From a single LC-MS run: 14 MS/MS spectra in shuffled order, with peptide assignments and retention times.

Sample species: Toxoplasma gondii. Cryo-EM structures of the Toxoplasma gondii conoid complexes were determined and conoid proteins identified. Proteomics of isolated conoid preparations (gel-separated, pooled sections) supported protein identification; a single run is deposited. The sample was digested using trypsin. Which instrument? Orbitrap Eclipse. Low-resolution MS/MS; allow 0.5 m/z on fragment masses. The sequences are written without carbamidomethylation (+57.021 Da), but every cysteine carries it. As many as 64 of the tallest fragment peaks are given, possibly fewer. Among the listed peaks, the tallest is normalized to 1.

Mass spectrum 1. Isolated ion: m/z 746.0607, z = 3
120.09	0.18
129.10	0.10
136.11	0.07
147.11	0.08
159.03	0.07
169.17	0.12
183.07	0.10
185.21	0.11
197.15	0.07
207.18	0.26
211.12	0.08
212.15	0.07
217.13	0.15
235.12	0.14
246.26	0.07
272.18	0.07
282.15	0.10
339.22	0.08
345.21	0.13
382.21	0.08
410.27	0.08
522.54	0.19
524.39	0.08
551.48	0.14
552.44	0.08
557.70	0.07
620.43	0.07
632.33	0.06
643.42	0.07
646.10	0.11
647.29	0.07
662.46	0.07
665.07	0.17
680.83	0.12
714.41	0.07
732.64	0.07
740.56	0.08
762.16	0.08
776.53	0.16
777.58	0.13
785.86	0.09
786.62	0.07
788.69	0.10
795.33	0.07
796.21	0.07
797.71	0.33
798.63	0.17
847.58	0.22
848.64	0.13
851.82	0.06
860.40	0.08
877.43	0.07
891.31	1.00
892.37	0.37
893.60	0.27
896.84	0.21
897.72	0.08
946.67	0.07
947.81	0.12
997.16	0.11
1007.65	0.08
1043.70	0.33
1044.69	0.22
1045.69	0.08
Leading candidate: SFFSSSPPSPTAPVAGNLFVVK (confident, 99%)
Interpreted peaks: 120.09 is imm F; 129.10 is y1-H2O; 147.11 is y1; 207.18 is a2; 217.13 is b2-H2O; 235.12 is b2; 246.26 is y2; 345.21 is y3; 382.21 is b3; 522.54 is y10 2+; 643.42 is b6; 646.10 is b13 2+; 776.53 is y7; 788.69 is y16-H2O 2+; 797.71 is y16 2+; 847.58 is y8; 848.64 is y8 isotope; 946.67 is y9; 1043.70 is y10; 1044.69 is y10 isotope
Recorded at 90.9 min

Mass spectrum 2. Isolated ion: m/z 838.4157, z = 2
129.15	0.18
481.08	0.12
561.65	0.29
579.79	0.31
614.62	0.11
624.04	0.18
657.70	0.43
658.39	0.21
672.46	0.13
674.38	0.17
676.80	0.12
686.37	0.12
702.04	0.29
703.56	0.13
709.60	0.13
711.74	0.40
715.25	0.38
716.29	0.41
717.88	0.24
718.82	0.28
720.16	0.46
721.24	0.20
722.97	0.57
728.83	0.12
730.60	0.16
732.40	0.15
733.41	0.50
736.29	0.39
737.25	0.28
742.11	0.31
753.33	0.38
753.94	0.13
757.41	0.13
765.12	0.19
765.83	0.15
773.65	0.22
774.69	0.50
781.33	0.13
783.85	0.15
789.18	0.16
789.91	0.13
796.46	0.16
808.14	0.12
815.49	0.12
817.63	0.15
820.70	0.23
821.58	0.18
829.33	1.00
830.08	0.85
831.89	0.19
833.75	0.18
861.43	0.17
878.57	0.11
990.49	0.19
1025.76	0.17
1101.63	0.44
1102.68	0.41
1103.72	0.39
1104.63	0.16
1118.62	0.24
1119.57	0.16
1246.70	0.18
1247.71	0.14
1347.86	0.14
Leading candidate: VASATKQEEAGRDEGK (confident, 99%)
Interpreted peaks: 129.15 is y1-H2O; 624.04 is y11 2+; 658.39 is a7; 672.46 is b13 2+; 674.38 is y12 2+; 686.37 is b7; 732.40 is y7; 753.33 is y14 2+; 789.18 is y15 2+; 815.49 is b8; 829.33 is prec-H2O 2+; 861.43 is y8; 990.49 is y9; 1118.62 is y10; 1119.57 is y10 isotope; 1246.70 is y11; 1247.71 is y11 isotope; 1347.86 is y12
Recorded at 11.1 min

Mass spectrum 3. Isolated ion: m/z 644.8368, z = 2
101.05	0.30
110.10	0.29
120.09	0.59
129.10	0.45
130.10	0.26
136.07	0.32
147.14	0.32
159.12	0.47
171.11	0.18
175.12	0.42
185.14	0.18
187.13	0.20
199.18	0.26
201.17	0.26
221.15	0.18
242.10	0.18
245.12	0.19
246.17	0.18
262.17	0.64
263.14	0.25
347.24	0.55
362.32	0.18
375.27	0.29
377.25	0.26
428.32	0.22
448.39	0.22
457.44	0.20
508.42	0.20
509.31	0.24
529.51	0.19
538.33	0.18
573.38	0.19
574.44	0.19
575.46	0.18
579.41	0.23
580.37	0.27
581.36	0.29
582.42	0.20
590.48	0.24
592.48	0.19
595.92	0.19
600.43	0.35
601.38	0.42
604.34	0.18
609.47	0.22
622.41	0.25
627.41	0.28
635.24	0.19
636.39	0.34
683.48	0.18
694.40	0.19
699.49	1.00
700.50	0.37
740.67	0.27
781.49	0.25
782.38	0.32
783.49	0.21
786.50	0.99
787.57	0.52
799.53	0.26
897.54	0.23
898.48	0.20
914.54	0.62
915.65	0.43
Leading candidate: FGGLQSPQEVAR (confident, 99%)
Interpreted peaks: 175.12 is y1; 187.13 is b2-H2O; 246.17 is y2; 262.17 is b3; 347.24 is a4; 375.27 is b4; 573.38 is b6-NH3; 590.48 is b6; 699.49 is y6; 700.50 is y6 isotope; 786.50 is y7; 787.57 is y7 isotope; 897.54 is y8-NH3; 914.54 is y8; 915.65 is y8 isotope
Recorded at 40.7 min

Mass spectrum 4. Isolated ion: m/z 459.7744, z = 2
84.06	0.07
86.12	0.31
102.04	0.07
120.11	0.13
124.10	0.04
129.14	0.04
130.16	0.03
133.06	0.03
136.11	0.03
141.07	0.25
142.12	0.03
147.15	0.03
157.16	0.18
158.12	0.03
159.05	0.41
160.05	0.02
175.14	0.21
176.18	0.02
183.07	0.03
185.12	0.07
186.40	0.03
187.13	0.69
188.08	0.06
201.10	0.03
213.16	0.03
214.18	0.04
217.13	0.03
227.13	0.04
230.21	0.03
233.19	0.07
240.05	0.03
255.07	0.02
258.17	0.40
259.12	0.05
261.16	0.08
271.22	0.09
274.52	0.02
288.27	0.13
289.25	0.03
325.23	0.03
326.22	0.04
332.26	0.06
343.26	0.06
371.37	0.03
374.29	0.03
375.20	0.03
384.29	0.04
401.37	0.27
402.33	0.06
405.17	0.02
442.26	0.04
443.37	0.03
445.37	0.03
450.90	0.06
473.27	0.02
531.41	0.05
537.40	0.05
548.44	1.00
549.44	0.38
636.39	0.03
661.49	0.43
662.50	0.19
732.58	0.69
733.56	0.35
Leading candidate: GEALFILR (confident, 99%)
Interpreted peaks: 86.12 is imm L/I; 120.11 is imm F; 157.16 is y1-H2O; 159.05 is a2; 175.14 is y1; 187.13 is b2; 230.21 is a3; 258.17 is b3; 271.22 is y2-NH3; 288.27 is y2; 343.26 is a4; 371.37 is b4; 384.29 is y3-NH3; 401.37 is y3; 402.33 is y3 isotope; 531.41 is y4-NH3; 548.44 is y4; 549.44 is y4 isotope; 661.49 is y5; 662.50 is y5 isotope; 732.58 is y6; 733.56 is y6 isotope
Recorded at 65.9 min

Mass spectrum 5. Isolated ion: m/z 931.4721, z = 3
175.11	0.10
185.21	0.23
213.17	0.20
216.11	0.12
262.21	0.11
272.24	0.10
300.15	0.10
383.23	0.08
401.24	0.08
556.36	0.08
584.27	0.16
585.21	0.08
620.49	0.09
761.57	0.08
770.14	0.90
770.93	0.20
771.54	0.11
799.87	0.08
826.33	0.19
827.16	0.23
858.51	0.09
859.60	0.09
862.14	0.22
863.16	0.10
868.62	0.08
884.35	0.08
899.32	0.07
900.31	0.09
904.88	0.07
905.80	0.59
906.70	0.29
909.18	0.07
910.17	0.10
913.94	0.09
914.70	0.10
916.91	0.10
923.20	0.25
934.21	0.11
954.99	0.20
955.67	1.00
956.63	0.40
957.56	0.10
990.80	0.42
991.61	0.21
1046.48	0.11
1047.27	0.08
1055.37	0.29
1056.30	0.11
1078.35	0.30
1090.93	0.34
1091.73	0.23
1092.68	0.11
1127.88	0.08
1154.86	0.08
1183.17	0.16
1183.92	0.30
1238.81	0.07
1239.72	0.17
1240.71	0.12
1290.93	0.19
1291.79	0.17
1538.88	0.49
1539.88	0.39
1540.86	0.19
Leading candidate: VLSQGQAEAVSALPSDFHPSTSSIHAR (confident, 99%)
Interpreted peaks: 175.11 is y1; 185.21 is a2; 213.17 is b2; 272.24 is a3; 300.15 is b3; 383.23 is y3; 620.49 is y11 2+; 770.14 is y14 2+; 771.54 is y7; 858.51 is y8; 862.14 is y16 2+; 884.35 is b9; 905.80 is y17 2+; 954.99 is y18 2+; 955.67 is y9; 956.63 is y9 isotope; 990.80 is y19 2+; 1055.37 is y20 2+; 1090.93 is y21 2+; 1154.86 is y22 2+; 1183.17 is y23 2+; 1239.72 is y11; 1240.71 is y11 isotope; 1290.93 is y25 2+; 1538.88 is y14; 1539.88 is y14 isotope
Recorded at 59.4 min

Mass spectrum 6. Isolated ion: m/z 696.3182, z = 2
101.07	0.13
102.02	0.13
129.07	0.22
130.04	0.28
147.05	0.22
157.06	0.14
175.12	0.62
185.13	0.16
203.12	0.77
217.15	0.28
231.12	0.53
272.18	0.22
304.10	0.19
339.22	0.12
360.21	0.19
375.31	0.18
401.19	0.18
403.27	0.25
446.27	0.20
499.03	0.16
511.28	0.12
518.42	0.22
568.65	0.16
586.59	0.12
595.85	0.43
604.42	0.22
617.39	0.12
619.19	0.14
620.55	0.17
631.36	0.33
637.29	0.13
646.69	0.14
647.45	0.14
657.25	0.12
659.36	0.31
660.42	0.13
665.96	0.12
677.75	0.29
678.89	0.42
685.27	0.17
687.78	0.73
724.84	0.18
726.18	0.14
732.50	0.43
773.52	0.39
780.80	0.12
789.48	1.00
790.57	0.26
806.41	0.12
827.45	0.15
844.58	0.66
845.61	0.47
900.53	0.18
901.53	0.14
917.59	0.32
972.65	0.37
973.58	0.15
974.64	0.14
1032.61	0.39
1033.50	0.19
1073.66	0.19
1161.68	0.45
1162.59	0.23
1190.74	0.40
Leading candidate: TEEDQGTLDVER (confident, 99%)
Interpreted peaks: 175.12 is y1; 203.12 is a2; 231.12 is b2; 304.10 is y2; 360.21 is b3; 403.27 is y3; 518.42 is y4; 631.36 is y5; 687.78 is prec-H2O 2+; 732.50 is y6; 789.48 is y7; 790.57 is y7 isotope; 900.53 is y8-NH3; 917.59 is y8; 1032.61 is y9; 1033.50 is y9 isotope; 1161.68 is y10; 1162.59 is y10 isotope
Recorded at 25.1 min

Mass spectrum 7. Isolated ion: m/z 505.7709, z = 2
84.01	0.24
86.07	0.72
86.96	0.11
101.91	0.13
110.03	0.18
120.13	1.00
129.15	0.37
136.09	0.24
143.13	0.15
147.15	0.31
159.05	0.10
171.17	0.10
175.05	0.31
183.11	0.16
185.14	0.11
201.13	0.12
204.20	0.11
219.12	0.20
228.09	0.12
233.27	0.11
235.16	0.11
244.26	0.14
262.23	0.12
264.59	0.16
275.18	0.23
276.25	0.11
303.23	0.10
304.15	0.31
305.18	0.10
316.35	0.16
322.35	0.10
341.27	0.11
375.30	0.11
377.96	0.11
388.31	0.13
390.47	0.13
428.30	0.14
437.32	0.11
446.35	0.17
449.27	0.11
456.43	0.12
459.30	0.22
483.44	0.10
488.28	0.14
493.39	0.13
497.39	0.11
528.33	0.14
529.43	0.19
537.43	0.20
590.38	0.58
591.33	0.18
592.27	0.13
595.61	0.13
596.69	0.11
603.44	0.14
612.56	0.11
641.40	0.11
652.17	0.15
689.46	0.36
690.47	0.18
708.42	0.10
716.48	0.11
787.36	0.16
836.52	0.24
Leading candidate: SSFVMAIAGK (confident, 99%)
Interpreted peaks: 86.07 is imm L/I; 120.13 is imm F; 129.15 is y1-H2O; 147.15 is y1 or a2; 175.05 is b2; 204.20 is y2; 275.18 is y3; 304.15 is b3-H2O; 388.31 is y4; 459.30 is y5; 590.38 is y6; 591.33 is y6 isotope; 689.46 is y7; 690.47 is y7 isotope; 836.52 is y8
Recorded at 53.3 min

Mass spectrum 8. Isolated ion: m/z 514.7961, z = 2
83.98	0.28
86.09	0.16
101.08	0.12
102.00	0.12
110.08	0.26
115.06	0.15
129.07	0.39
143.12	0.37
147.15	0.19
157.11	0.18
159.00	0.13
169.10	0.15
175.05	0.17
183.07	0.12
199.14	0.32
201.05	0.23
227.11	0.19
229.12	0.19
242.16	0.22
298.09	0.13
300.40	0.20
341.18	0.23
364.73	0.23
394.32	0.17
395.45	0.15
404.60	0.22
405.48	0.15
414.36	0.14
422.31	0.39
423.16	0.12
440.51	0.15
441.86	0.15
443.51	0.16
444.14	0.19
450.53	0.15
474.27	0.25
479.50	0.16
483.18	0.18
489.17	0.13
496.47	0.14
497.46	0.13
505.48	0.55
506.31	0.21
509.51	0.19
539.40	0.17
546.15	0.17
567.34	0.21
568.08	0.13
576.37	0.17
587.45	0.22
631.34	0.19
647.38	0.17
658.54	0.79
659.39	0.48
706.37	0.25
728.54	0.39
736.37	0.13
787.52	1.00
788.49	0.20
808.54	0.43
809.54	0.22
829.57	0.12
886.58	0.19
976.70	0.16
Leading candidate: AAVEALNGKR (confident, 99%)
Interpreted peaks: 86.09 is imm L/I; 115.06 is a2; 143.12 is b2; 157.11 is y1-H2O; 175.05 is y1; 242.16 is b3; 394.32 is y7 2+; 474.27 is y4; 479.50 is y9 2+; 505.48 is prec-H2O 2+; 587.45 is y5; 658.54 is y6; 787.52 is y7; 788.49 is y7 isotope; 886.58 is y8
Recorded at 14.2 min

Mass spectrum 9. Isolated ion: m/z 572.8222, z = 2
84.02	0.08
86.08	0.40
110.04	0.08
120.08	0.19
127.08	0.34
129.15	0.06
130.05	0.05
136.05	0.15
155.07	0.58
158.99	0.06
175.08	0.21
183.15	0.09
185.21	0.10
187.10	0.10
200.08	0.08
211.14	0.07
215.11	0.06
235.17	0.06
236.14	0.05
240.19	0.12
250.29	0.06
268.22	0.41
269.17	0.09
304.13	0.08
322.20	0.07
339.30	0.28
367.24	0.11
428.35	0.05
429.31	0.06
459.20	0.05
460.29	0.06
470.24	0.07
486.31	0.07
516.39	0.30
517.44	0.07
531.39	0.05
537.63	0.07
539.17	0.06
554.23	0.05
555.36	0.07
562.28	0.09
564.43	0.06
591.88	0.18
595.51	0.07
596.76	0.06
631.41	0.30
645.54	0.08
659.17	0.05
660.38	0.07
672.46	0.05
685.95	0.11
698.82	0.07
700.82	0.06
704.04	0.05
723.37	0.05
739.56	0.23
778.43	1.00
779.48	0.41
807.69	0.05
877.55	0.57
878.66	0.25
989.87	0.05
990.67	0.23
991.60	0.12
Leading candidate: GPLVFDVLER (confident, 99%)
Interpreted peaks: 86.08 is imm L/I; 120.08 is imm F; 127.08 is a2; 155.07 is b2; 175.08 is y1; 240.19 is a3; 250.29 is b3-H2O; 268.22 is b3; 304.13 is y2; 339.30 is a4; 367.24 is b4; 486.31 is a5; 516.39 is y4; 517.44 is y4 isotope; 631.41 is y5; 778.43 is y6; 779.48 is y6 isotope; 877.55 is y7; 878.66 is y7 isotope; 990.67 is y8; 991.60 is y8 isotope
Recorded at 80.5 min

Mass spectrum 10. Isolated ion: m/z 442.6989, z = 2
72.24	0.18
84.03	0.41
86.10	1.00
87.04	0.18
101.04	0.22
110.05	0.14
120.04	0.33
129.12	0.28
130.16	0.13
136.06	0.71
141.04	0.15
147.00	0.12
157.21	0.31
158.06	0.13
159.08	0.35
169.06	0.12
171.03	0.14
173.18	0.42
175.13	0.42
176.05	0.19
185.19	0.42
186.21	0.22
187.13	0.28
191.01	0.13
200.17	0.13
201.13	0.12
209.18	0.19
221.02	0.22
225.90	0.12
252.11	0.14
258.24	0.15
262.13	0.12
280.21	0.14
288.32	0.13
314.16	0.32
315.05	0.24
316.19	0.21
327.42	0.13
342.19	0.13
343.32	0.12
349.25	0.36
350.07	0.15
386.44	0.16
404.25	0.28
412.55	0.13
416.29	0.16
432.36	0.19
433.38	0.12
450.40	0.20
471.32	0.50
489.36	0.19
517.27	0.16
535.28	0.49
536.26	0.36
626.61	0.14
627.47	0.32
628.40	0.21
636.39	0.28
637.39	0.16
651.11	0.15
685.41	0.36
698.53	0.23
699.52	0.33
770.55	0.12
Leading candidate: DAYWSSR (confident, 99%)
Interpreted peaks: 136.06 is imm Y; 157.21 is y1-H2O; 169.06 is b2-H2O; 175.13 is y1; 187.13 is b2; 262.13 is y2; 349.25 is y3; 517.27 is y4-H2O; 535.28 is y4
Recorded at 24.1 min

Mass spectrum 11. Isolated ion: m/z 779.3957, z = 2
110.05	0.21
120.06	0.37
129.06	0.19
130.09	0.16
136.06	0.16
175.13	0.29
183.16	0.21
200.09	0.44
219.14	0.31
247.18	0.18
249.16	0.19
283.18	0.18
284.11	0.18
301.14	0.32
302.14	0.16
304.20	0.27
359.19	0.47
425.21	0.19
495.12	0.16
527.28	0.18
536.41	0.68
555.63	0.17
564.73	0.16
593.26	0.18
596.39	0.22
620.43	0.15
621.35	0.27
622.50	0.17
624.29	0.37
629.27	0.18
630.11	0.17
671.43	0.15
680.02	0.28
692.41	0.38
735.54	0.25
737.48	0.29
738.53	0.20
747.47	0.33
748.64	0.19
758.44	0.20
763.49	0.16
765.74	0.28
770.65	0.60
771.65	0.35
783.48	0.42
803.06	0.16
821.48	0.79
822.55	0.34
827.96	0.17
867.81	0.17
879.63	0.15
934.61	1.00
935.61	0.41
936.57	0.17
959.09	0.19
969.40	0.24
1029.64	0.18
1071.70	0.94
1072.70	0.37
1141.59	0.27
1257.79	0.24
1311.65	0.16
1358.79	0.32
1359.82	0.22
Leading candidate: AQTWHLEAFDLAR (confident, 99%)
Interpreted peaks: 110.05 is imm H; 120.06 is imm F; 175.13 is y1; 183.16 is b2-NH3; 200.09 is b2; 283.18 is b3-H2O; 284.11 is b3-NH3; 301.14 is b3; 359.19 is y3; 536.41 is y9 2+; 596.39 is a5; 621.35 is y5; 624.29 is b5; 629.27 is y10 2+; 680.02 is y11 2+; 692.41 is y6; 737.48 is b6; 770.65 is prec-H2O 2+; 821.48 is y7; 822.55 is y7 isotope; 934.61 is y8; 935.61 is y8 isotope; 1071.70 is y9; 1072.70 is y9 isotope; 1257.79 is y10; 1358.79 is y11; 1359.82 is y11 isotope
Recorded at 71.5 min

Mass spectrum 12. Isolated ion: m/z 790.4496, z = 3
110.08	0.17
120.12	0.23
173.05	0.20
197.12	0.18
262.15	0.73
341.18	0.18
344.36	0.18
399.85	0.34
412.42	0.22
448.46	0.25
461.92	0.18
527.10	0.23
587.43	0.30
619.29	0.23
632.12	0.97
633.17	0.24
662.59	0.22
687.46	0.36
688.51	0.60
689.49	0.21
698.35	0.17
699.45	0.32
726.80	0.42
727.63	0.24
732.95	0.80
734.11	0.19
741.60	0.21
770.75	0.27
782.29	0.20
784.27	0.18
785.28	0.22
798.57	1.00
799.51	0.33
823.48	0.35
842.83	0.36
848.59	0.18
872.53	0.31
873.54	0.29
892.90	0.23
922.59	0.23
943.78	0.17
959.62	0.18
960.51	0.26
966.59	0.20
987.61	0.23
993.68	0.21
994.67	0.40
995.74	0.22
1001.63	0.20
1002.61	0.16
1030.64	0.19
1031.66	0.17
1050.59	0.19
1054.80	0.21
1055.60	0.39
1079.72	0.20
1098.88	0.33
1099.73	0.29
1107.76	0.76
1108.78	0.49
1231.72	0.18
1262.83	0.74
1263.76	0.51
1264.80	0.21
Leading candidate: RLASAEAVPVLPGSVVHVLPDSR (confident, 99%)
Interpreted peaks: 110.08 is imm H; 262.15 is y2; 399.85 is b8 2+; 412.42 is y7 2+; 448.46 is b9 2+; 461.92 is y8 2+; 587.43 is y5; 632.12 is y12 2+; 688.51 is y13 2+; 699.45 is b7; 798.57 is b8; 799.51 is b8 isotope; 823.48 is y7; 842.83 is b17 2+; 922.59 is y8; 994.67 is b10; 995.74 is b10 isotope; 1050.59 is y21 2+; 1054.80 is b21 2+; 1107.76 is b11; 1262.83 is y12; 1263.76 is y12 isotope
Recorded at 72.1 min

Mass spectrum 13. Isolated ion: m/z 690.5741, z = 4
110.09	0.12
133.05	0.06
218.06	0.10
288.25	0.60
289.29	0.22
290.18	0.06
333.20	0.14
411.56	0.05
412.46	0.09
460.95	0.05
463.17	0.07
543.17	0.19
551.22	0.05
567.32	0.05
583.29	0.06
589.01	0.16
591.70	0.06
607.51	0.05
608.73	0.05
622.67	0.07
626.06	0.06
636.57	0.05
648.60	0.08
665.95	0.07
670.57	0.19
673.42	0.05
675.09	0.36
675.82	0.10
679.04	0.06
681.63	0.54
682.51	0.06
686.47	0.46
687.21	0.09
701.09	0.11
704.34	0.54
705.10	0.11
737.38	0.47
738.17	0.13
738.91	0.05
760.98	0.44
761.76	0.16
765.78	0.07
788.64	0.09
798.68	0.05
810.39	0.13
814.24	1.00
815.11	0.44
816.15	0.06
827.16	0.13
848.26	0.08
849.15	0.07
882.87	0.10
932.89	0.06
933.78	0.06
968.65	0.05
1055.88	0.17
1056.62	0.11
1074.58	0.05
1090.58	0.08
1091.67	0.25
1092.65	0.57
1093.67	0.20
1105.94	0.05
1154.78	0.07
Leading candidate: CGDM(ox)AVSSATHPESIDRPAVAETVSR (confident, 99%)
Interpreted peaks: 110.09 is imm H; 133.05 is a1; 218.06 is b2; 333.20 is b3; 551.22 is b5; 567.32 is b11 2+; 589.01 is y16 3+; 675.09 is y19 3+; 686.47 is prec-H2O 4+; 701.09 is y13 2+; 704.34 is y20 3+; 737.38 is b7; 760.98 is y22 3+; 765.78 is y14 2+; 814.24 is y15 2+; 848.26 is y24 3+; 882.87 is y16 2+; 968.65 is y18 2+; 1055.88 is y20 2+
Recorded at 40.4 min

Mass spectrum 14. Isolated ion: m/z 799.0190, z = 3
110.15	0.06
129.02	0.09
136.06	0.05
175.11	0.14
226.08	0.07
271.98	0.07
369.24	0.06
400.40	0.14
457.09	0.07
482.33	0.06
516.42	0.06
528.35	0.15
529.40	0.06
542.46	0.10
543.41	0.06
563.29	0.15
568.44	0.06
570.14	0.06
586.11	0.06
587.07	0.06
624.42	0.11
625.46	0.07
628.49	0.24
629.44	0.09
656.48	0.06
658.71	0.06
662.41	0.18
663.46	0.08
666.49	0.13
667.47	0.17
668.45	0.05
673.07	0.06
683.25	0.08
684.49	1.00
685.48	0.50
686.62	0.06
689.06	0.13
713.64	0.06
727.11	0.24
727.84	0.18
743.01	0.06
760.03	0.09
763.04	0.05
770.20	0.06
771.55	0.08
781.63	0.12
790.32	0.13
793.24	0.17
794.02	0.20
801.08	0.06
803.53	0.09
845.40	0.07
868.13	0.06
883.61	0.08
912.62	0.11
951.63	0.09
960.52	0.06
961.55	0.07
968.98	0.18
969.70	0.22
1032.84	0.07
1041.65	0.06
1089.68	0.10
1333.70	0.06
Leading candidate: TDNKGNCSGQYEELHVCIDR (confident, 99%)
Interpreted peaks: 110.15 is imm H; 136.06 is imm Y; 175.11 is y1; 400.40 is y6 2+; 563.29 is y4; 662.41 is y5; 663.46 is y5 isotope; 667.47 is y10 2+; 689.06 is y17 3+; 727.11 is y18 3+; 760.03 is y12 2+; 790.32 is b7; 793.24 is prec-H2O 3+; 803.53 is y13 2+; 883.61 is y14 2+; 912.62 is y7; 968.98 is y16 2+; 1041.65 is y8; 1333.70 is y10
Recorded at 39.3 min